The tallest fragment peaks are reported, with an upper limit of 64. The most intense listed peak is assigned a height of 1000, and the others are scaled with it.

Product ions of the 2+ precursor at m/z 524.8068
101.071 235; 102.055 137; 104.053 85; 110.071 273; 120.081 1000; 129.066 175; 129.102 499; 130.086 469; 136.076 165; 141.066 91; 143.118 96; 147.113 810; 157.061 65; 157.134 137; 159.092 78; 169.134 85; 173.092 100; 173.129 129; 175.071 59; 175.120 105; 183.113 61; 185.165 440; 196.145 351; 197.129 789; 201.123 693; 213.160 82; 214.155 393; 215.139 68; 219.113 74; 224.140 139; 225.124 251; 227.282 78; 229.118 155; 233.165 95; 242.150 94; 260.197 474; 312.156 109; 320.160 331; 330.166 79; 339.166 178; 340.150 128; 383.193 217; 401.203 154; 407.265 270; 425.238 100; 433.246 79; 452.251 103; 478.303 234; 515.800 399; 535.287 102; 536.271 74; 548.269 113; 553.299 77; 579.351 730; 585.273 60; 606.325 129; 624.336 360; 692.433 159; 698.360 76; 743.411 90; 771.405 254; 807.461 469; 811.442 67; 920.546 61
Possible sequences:
  QLDITAFLK (0.99)
Modified residues: none
Elemental formula: C49H81N11O14
Precursor error: +2.5 ppm
Backbone bonds with an ion: 8 of 8
Peptide ends: one end was not made by the enzyme
Order not shown by the fragments: none
Peak annotations:
101.071 235 (a1); 102.055 137 (n/a); 104.053 85 (n/a); 110.071 273 (n/a); 120.081 1000 (F immonium); 129.066 175 (n/a); 129.102 499 (y1-H2O); 130.086 469 (y1-NH3); 136.076 165 (n/a); 141.066 91 (n/a); 143.118 96 (n/a); 147.113 810 (y1); 157.061 65 (n/a); 157.134 137 (n/a); 159.092 78 (n/a); 169.134 85 (n/a); 173.092 100 (internal TA); 173.129 129 (n/a); 175.071 59 (n/a); 175.120 105 (n/a); 183.113 61 (n/a); 185.165 440 (n/a); 196.145 351 (n/a); 197.129 789 (internal IT-H2O); 201.123 693 (internal LD-CO); 213.160 82 (n/a); 214.155 393 (a2); 215.139 68 (internal IT); 219.113 74 (internal AF); 224.140 139 (b2-H2O); 225.124 251 (b2-NH3); 227.282 78 (n/a); 229.118 155 (internal LD); 233.165 95 (n/a); 242.150 94 (b2); 260.197 474 (y2); 312.156 109 (internal DIT-H2O); 320.160 331 (internal TAF); 330.166 79 (internal DIT); 339.166 178 (b3-H2O); 340.150 128 (b3-NH3); 383.193 217 (n/a); 401.203 154 (internal DITA); 407.265 270 (y3); 425.238 100 (n/a); 433.246 79 (internal ITAF); 452.251 103 (b4-H2O); 478.303 234 (y4); 515.800 399 (precursor-H2O²⁺); 535.287 102 (n/a); 536.271 74 (n/a); 548.269 113 (n/a); 553.299 77 (b5-H2O); 579.351 730 (y5); 585.273 60 (n/a); 606.325 129 (n/a); 624.336 360 (b6-H2O); 692.433 159 (y6); 698.360 76 (n/a); 743.411 90 (n/a); 771.405 254 (b7-H2O); 807.461 469 (y7); 811.442 67 (n/a); 920.546 61 (y8)

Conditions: Protease: trypsin. Fragmented using HCD.